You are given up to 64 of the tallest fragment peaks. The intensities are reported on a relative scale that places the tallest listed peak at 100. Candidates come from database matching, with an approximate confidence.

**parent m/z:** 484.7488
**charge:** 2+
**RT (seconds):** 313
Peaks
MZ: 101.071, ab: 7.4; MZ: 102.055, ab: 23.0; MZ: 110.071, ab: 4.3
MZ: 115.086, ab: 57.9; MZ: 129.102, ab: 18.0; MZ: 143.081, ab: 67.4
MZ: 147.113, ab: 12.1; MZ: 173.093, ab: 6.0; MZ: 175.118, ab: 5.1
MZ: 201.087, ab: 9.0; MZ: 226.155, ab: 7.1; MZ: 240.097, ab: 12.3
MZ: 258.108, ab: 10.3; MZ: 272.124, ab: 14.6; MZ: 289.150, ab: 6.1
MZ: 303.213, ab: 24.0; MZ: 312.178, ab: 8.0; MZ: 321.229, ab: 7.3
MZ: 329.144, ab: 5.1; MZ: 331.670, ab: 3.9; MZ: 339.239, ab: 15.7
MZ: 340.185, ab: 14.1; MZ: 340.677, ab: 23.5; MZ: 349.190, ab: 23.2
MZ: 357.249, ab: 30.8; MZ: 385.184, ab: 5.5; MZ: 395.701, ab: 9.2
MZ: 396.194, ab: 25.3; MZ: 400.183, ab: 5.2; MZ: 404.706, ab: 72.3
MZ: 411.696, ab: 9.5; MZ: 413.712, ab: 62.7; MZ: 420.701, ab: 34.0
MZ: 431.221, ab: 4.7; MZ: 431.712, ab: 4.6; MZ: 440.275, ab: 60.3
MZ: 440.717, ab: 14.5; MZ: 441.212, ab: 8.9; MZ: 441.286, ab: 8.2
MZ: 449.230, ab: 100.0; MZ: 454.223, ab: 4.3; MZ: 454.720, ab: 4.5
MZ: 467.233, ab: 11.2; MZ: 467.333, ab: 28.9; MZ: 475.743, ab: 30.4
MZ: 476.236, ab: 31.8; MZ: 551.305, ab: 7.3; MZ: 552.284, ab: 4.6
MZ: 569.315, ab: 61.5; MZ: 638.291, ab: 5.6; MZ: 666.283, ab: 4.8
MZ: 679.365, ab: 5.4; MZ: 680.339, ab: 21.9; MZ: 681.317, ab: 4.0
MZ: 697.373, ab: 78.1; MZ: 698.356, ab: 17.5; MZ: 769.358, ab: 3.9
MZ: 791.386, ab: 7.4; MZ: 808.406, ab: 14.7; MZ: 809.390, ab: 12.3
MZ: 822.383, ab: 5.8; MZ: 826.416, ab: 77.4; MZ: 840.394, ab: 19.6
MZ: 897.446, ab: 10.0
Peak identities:
m/z 147.113: y1
m/z 303.213: y2
m/z 440.275: y3
m/z 569.315: y4
m/z 697.373: y5
m/z 349.190: y5²⁺
m/z 826.416: y6
m/z 413.712: y6²⁺
m/z 897.446: y7
m/z 449.230: y7²⁺
m/z 143.081: b2
m/z 272.124: b3
m/z 400.183: b4
m/z 666.283: b6
m/z 822.383: b7
m/z 411.696: b7²⁺
m/z 129.102: y1-H2O
m/z 551.305: y4-H2O
m/z 552.284: y4-NH3
m/z 679.365: y5-H2O
m/z 340.185: y5-H2O²⁺
m/z 340.677: y5-NH3²⁺
m/z 808.406: y6-H2O
m/z 809.390: y6-NH3
m/z 404.706: y6-H2O²⁺
m/z 440.717: y7-NH3²⁺
m/z 115.086: a2
m/z 638.291: a6
m/z 475.743: precursor-H2O²⁺
m/z 476.236: precursor-NH3²⁺
m/z 173.093: int AE-CO
m/z 201.087: int AE
m/z 240.097: int EQ-H2O
m/z 258.108: int EQ
m/z 329.144: int AEQ
m/z 101.071: Imm-Q
m/z 102.055: Imm-E
m/z 110.071: Imm-H
Possible peptides:
* AAEQEHRK | secure, 99%
Modifications: none
Calculated mass: 967.4835 Da
Explained intensity: 77%
Bond coverage: 7 of 7
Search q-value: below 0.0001
Protein match: Uncharacterized protein (Amuc_1985, B2UNT0)
Position in protein: 834-841
Protein's organism: Akkermansia muciniphila
Order not shown by the fragments: none

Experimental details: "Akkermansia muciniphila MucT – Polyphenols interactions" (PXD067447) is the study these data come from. The biological source of the sample is Akkermansia muciniphila ATCC BAA-835. Recorded for this sample: strain: MucT (ATCC BAA-835); material: cells; medium: basal medium; treatment: vehicle control; time: 21 h. The proteins were cleaved with trypsin. Fragmentation was carried out by HCD, with Orbitrap Exploris 480 as the instrument.